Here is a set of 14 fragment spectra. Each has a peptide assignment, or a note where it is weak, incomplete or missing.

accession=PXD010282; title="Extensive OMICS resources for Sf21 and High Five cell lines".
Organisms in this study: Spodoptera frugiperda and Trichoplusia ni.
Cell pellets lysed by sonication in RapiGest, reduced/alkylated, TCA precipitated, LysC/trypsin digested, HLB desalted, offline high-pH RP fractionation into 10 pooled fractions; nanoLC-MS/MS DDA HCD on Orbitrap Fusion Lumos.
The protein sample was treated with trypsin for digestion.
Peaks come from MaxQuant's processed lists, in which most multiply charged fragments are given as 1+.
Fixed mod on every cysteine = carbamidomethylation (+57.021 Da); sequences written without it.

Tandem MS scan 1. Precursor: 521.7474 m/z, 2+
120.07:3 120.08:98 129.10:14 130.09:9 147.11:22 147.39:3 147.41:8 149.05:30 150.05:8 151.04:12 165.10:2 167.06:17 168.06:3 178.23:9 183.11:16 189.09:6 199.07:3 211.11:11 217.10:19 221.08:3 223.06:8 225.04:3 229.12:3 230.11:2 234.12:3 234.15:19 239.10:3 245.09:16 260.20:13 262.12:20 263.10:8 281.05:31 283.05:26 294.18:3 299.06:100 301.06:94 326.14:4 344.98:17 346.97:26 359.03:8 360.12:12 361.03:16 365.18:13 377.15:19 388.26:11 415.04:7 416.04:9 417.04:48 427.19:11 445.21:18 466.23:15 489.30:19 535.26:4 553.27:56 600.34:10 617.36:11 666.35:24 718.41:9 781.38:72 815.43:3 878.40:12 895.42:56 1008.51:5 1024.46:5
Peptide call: FNDLSTMSK
Confidence in the match: 0.99
Next best: none found
Assignments: [(147.11, "y1 +K"), (234.15, "y2 +S"), (365.18, "y3 +M"), (466.23, "y4 +T"), (553.27, "y5 +S"), (666.35, "y6 +L"), (781.38, "y7 +D"), (895.42, "y8 +N"), (262.12, "b2 +FN"), (377.15, "b3 +D"), (129.10, "y1-H2O"), (130.09, "y1-NH3"), (535.26, "y5-H2O"), (878.40, "y8-NH3"), (245.09, "b2-NH3"), (360.12, "b3-NH3"), (234.12, "a2"), (189.09, "internal-ST"), (229.12, "internal-DL"), (120.08, "immonium F")]

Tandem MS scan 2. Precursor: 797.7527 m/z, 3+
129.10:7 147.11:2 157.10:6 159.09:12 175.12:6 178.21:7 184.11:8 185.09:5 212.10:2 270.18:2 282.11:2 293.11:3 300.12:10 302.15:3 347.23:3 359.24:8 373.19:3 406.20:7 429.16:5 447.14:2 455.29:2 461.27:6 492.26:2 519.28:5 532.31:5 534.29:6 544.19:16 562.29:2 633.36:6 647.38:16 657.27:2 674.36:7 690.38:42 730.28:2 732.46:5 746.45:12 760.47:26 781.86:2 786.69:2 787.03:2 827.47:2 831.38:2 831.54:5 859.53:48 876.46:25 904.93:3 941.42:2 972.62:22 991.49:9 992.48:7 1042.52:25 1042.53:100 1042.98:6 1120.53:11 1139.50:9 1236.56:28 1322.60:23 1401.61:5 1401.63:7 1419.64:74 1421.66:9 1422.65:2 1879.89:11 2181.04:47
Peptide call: IKYELIVIPSDEDWGTANSLK
Confidence in the match: 0.99
Next best: none found
Assignments: [(147.11, "y1 +K"), (347.23, "y3 +SL"), (461.27, "y4 +N"), (532.31, "y5 +A"), (633.36, "y6 +T"), (690.38, "y7 +G"), (876.46, "y8 +W"), (991.49, "y9 +D"), (1120.53, "y10 +E"), (1322.60, "y12 +SD"), (1419.64, "y13 +P"), (534.29, "b4"), (647.38, "b5 +L"), (760.47, "b6 +I"), (859.53, "b7 +V"), (972.62, "b8 +I"), (129.10, "y1-H2O"), (1401.63, "y13-H2O"), (831.54, "a7"), (157.10, "internal-PS-CO"), (185.09, "internal-PS"), (282.11, "internal-PSD-H2O"), (293.11, "internal-YE"), (300.12, "internal-PSD"), (406.20, "internal-YEL"), (429.16, "internal-PSDE"), (447.14, "internal-SDED"), (455.29, "internal-ELIV"), (519.28, "internal-YELI"), (544.19, "internal-PSDED"), (159.09, "immonium W")]

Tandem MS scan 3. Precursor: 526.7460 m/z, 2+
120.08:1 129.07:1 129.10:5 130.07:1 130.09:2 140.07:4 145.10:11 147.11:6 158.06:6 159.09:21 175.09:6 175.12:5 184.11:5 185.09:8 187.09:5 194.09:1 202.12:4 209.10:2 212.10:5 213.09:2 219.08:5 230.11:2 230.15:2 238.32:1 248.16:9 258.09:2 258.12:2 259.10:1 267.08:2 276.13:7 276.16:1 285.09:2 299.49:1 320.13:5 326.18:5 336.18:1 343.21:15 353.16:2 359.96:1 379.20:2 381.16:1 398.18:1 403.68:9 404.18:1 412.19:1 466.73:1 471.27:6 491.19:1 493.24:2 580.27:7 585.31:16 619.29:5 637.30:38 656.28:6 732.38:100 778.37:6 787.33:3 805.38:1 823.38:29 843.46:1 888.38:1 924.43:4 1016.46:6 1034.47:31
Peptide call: QTWGSNMTK
Confidence in the match: 0.99
Next best: none found
Assignments: [(147.11, "y1 +K"), (248.16, "y2 +T"), (379.20, "y3 +M"), (493.24, "y4 +N"), (580.27, "y5 +S"), (637.30, "y6 +G"), (823.38, "y7 +W"), (412.19, "y7++"), (924.43, "y8 +T"), (230.11, "b2 +QT"), (129.10, "y1-H2O"), (130.09, "y1-NH3"), (230.15, "y2-H2O"), (619.29, "y6-H2O"), (403.68, "y7-NH3++"), (212.10, "b2-H2O"), (213.09, "b2-NH3"), (398.18, "b3-H2O"), (656.28, "b6-H2O"), (202.12, "a2"), (259.10, "internal-GSN"), (159.09, "immonium W")]

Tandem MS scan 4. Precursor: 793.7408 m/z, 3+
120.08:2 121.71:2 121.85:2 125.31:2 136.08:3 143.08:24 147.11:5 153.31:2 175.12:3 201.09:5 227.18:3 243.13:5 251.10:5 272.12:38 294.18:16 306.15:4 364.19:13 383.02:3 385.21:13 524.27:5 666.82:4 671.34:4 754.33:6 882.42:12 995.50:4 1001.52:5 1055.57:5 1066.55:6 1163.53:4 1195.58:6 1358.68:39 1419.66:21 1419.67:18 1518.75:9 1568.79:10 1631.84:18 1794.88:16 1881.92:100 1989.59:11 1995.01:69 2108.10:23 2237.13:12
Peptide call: AAELLSYLVSHEAIKDDTEFK
Confidence in the match: 0.99
Next best: none found
Assignments: [(147.11, "y1 +K"), (294.18, "y2 +F"), (524.27, "y4 +TE"), (754.33, "y6 +DD"), (882.42, "y7 +K"), (995.50, "y8 +I"), (1066.55, "y9 +A"), (1195.58, "y10 +E"), (666.82, "y11++ +H"), (1419.67, "y12 +S"), (1518.75, "y13 +V"), (1631.84, "y14 +L"), (1794.88, "y15 +Y"), (1881.92, "y16 +S"), (1995.01, "y17 +L"), (2108.10, "y18 +L"), (2237.13, "y19 +E"), (143.08, "b2 +AA"), (272.12, "b3 +E"), (385.21, "b4 +L"), (201.09, "internal-AE"), (227.18, "internal-LL"), (243.13, "internal-EL"), (251.10, "internal-SY"), (364.19, "internal-LSY"), (120.08, "immonium F"), (136.08, "immonium Y")]

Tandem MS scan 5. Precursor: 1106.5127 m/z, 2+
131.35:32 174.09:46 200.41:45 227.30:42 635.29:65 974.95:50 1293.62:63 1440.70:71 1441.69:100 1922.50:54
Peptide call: NSINEDVFSETDILTMNNR
Confidence in the match: 0.60
Next best: none found
Assignments: [(635.29, "y5"), (1293.62, "y11"), (1440.70, "y12 +F"), (174.09, "a2")]

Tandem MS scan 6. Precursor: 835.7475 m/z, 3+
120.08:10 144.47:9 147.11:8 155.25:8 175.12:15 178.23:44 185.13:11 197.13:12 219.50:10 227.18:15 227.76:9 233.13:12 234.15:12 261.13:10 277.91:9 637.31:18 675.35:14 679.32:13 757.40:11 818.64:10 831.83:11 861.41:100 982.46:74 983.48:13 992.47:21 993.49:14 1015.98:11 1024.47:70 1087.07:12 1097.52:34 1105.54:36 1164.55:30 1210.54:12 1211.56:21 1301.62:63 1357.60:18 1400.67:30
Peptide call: LADDLHQELEHVLAAEMNELSK
Confidence in the match: 0.90
Next best: none found
Assignments: [(147.11, "y1 +K"), (234.15, "y2 +S"), (992.47, "y9"), (1105.54, "y10 +L"), (185.13, "b2 +LA"), (1164.55, "b10"), (1301.62, "b11 +H"), (1400.67, "b12 +V"), (757.40, "b13++ +L")]

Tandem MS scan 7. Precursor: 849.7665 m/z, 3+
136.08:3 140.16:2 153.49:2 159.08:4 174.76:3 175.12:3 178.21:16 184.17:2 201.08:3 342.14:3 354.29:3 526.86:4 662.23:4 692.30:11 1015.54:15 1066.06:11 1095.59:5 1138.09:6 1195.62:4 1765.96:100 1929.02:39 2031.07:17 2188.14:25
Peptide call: GTGGSGTTYPALLRPDEQFLVPDR
Confidence in the match: 0.90
Next best: none found
Assignments: [(175.12, "y1 +R"), (1765.96, "y15"), (1929.02, "y16 +Y"), (1015.54, "y17++ +T"), (1066.06, "y18++ +T"), (2188.14, "y19 +G"), (1138.09, "y20++ +S"), (159.08, "b2 +GT"), (342.14, "b5-H2O"), (136.08, "immonium Y")]

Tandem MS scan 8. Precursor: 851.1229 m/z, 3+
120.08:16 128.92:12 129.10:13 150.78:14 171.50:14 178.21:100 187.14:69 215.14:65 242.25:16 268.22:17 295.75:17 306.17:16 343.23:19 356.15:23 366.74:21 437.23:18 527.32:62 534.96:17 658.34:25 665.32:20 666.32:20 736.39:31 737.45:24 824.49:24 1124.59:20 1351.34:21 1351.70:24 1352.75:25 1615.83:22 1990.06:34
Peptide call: TLADLHIEGIHDLNNASPLPSPVK
Confidence in the match: 0.90
Next best: none found
Assignments: [(343.23, "y3 +PVK"), (527.32, "y5 +PS"), (737.45, "y7 +PL"), (824.49, "y8 +S"), (215.14, "b2 +TL"), (658.34, "b12++"), (129.10, "y1-H2O"), (1124.59, "y21-H2O++"), (187.14, "a2")]

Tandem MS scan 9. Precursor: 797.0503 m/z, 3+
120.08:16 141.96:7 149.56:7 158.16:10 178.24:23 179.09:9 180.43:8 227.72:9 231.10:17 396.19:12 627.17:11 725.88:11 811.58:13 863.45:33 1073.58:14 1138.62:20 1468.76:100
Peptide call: TEVEEADFPPNSPLTTAVNAMR
Confidence in the match: 0.60
Next best: none found
Assignments: [(863.45, "y8"), (1073.58, "y10 +PL"), (1468.76, "y14"), (231.10, "b2 +TE"), (725.88, "y14-H2O++"), (396.19, "internal-PPNS"), (120.08, "immonium F")]

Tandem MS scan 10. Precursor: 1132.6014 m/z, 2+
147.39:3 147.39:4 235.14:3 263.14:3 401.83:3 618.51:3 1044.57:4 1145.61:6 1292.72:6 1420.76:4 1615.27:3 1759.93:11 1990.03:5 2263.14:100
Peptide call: YVLEPELQFTSAGALTGGALAR
Confidence in the match: 0.60
Next best: none found
Assignments: [(1044.57, "y12"), (1145.61, "y13 +T"), (1420.76, "y15 +QF"), (1759.93, "y18 +PEL"), (263.14, "b2 +YV"), (235.14, "a2")]

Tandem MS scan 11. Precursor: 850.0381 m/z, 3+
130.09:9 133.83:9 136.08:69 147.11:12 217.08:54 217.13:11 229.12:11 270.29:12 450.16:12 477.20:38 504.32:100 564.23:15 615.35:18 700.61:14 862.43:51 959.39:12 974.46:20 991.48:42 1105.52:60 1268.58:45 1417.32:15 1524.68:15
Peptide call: TDSPYTDVENSAYNEDDQPFIK
Confidence in the match: 0.90
Next best: none found
Assignments: [(147.11, "y1 +K"), (504.32, "y4 +PFI"), (862.43, "y7 +DDQ"), (991.48, "y8 +E"), (1105.52, "y9 +N"), (1268.58, "y10 +Y"), (217.08, "b2 +TD"), (564.23, "b5 +SPY"), (130.09, "y1-NH3"), (615.35, "y5-NH3"), (974.46, "y8-NH3"), (229.12, "internal-VE"), (477.20, "internal-PYTD"), (136.08, "immonium Y")]

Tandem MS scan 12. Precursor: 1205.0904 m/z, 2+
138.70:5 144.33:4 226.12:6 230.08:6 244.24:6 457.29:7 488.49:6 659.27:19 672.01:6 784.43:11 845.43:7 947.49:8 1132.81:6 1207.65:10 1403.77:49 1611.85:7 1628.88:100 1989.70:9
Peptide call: SGAFDDSTPQPVFIYTTANHIK
Confidence in the match: 0.60
Next best: none found
Assignments: [(784.43, "y7"), (947.49, "y8 +Y"), (1207.65, "y10 +FI"), (1403.77, "y12 +PV"), (1628.88, "y14 +PQ"), (1611.85, "y14-NH3"), (226.12, "internal-PQ")]

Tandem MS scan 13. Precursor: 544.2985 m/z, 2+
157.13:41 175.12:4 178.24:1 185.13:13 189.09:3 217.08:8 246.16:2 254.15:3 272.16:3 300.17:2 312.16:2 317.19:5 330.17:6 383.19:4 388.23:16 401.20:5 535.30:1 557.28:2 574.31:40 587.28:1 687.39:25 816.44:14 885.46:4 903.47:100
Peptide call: AISELWAAAR
Confidence in the match: 0.99
Next best: none found
Assignments: [(175.12, "y1 +R"), (246.16, "y2 +A"), (317.19, "y3 +A"), (388.23, "y4 +A"), (574.31, "y5 +W"), (687.39, "y6 +L"), (816.44, "y7 +E"), (903.47, "y8 +S"), (185.13, "b2 +AI"), (272.16, "b3 +S"), (401.20, "b4 +E"), (300.17, "y3-NH3"), (557.28, "y5-NH3"), (885.46, "y8-H2O"), (254.15, "b3-H2O"), (383.19, "b4-H2O"), (157.13, "a2"), (535.30, "precursor-H2O++"), (189.09, "internal-SE-CO"), (217.08, "internal-SE"), (312.16, "internal-ISE-H2O"), (330.17, "internal-ISE")]

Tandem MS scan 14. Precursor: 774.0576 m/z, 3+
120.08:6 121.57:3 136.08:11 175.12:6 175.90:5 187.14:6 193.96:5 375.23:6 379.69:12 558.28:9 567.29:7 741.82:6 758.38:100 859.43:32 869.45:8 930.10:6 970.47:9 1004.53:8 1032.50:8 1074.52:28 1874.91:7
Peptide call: HKVEVFEYTLSQTPGNDLSR
Confidence in the match: 0.90
Next best: none found
Assignments: [(175.12, "y1 +R"), (375.23, "y3 +LS"), (758.38, "y7"), (379.69, "y7++"), (859.43, "y8 +T"), (1074.52, "y10 +SQ"), (869.45, "b7"), (567.29, "b9++ +YT"), (970.47, "y9-NH3"), (558.28, "b9-H2O++"), (120.08, "immonium F"), (136.08, "immonium Y")]